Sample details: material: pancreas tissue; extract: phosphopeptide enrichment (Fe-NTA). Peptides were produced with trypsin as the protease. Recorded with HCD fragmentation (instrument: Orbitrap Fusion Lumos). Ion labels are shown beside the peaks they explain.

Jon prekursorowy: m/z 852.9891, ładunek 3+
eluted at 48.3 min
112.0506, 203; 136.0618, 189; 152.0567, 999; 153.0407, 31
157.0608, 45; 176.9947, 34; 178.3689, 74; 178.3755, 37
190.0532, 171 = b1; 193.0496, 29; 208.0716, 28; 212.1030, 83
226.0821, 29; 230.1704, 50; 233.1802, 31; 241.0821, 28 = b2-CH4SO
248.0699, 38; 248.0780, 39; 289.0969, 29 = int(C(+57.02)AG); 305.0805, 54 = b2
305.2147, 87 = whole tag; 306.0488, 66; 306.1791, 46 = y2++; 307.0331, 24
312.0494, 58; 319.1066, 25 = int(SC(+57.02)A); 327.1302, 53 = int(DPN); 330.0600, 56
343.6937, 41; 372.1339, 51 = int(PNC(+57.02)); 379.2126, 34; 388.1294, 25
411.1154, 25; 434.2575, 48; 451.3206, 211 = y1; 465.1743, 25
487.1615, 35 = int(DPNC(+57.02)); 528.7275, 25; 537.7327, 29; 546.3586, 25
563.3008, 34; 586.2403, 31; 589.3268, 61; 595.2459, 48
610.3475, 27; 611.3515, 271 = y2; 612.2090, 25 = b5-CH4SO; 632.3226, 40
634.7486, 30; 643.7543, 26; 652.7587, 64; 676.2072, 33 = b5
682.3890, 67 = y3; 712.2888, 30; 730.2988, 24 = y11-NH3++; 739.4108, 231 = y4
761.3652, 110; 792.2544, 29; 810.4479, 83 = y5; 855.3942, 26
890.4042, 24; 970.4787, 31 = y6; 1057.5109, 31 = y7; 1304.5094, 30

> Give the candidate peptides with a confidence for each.
  (+42.01)-M(+15.99)DPNC(+57.02)SC(+57.02)ASDGSC(+57.02)SC(+57.02)AGAC(+57.02)K(+304.21) - 99%

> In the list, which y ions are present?
y1, y2, y3, y4, y5, y6 and y7.

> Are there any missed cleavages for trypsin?
None present.